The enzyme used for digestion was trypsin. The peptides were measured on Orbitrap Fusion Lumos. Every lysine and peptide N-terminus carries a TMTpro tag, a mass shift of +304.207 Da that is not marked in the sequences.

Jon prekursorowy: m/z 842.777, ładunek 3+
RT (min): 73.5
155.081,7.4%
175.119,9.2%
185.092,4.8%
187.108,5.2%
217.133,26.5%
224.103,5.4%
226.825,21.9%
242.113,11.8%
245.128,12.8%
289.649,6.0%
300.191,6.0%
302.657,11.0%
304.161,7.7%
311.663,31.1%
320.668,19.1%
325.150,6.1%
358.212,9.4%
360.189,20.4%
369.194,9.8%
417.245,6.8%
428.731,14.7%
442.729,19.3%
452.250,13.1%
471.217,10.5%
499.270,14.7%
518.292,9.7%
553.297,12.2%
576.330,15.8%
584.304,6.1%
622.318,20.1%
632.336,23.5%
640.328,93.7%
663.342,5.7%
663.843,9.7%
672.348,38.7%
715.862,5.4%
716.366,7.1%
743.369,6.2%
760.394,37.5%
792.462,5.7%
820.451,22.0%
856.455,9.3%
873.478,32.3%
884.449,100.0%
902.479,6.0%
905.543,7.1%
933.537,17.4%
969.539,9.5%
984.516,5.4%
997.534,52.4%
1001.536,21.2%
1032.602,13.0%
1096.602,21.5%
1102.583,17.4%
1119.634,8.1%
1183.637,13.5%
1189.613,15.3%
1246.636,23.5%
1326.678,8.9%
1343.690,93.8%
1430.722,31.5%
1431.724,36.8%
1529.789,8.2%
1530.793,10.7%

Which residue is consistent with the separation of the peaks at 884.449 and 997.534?
It works out to 113.085, which fits leucine or isoleucine (L/I) (residue mass 113.084).

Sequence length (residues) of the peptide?
A total of 20 residues.

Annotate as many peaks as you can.
y1 175.119 | y2 304.161 | y3 417.245 | y4 518.292 | y5 632.336 | y6 760.394 | y7 873.478 | y8 1001.536 | y9 1102.583 | y10 1189.613 | y11 1246.636 | y12 1343.690 | y12++ 672.348 | y13 1430.722 | y13++ 715.862 | y14 1529.789 | b1 452.250 | b2 553.297 | b3 640.328 | b5 884.449 | b6 997.534 | b7 1096.602 | b8 1183.637 | y6-NH3 743.369 | y7-NH3 856.455 | y7-NH3++ 428.731 | y8-NH3 984.516 | y12-H2O++ 663.342 | b3-CH4SO 576.330 | b3-H2O 622.318 | b5-CH4SO 820.451 | b6-CH4SO 933.537 | b7-CH4SO 1032.602 | b8-CH4SO 1119.634 | a6 969.539 | int PG 155.081 | int SP 185.092 | int VS 187.108 | int PF-CO 217.133 | int SPG-H2O 224.103 | int SPG 242.113 | int PF 245.128 | int LVS 300.191 | int PFL 358.212 | int PGSTQ 471.217 | int PGSTQI 584.304 | y13++ isotope 716.366 | y13 isotope 1431.724 | y14 isotope 1530.793

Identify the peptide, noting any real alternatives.
M[Oxidation]TSPFLVSPGSTQIQNTIER 99%

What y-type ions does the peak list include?
y1, y2, y3, y4, y5, y6, y7, y8, y9, y10, y11, y12, y13 and y14.

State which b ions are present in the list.
b1, b2, b3, b5, b6, b7 and b8.